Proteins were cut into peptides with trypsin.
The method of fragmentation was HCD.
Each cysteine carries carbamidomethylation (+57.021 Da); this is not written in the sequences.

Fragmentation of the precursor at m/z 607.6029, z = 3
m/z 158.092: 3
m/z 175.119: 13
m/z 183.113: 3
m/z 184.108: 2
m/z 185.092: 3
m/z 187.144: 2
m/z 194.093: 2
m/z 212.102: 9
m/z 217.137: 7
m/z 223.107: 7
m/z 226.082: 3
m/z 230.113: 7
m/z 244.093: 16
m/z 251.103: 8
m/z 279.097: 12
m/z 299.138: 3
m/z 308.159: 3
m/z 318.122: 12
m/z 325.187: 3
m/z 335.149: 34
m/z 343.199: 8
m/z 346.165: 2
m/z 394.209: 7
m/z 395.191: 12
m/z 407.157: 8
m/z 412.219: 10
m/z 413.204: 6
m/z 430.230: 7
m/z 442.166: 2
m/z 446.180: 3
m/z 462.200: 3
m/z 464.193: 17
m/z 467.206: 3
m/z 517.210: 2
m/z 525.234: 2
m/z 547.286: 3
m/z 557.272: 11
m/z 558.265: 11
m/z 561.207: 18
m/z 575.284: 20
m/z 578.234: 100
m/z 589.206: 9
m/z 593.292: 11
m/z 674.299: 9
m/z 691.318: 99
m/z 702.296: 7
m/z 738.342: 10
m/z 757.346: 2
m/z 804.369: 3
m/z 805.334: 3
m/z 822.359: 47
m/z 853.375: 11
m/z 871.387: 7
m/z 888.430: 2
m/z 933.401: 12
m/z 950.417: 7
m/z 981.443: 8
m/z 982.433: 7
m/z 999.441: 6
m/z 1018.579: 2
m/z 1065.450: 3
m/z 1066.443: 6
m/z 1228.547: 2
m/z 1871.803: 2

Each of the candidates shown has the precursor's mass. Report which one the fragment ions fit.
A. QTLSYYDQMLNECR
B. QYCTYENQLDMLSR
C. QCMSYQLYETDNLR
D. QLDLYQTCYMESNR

Answer: A (QTLSYYDQMLNECR).

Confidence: 0.99
Peak labels:
578.234 y4
691.318 y5
822.359 y6
335.149 y2
575.284 b5-H2O
561.207 y4-NH3
464.193 y3
244.093 internal-DQ
175.119 y1
279.097 internal-YD
933.401 y7-NH3
318.122 y2-NH3
593.292 b5
853.375 b7-H2O
738.342 b6-H2O
412.219 b4-H2O
212.102 b2-H2O
674.299 y5-NH3
407.157 internal-YDQ
251.103 internal-SY
343.199 b3
950.417 y7
430.230 b4
230.113 b2
871.387 b7
223.107 internal-SY-CO
413.204 b4-NH3
999.441 b8
325.187 b3-H2O
446.180 y3-H2O
1065.450 y8
158.092 y1-NH3
805.334 y6-NH3
346.165 y5^2
517.210 internal-LNEC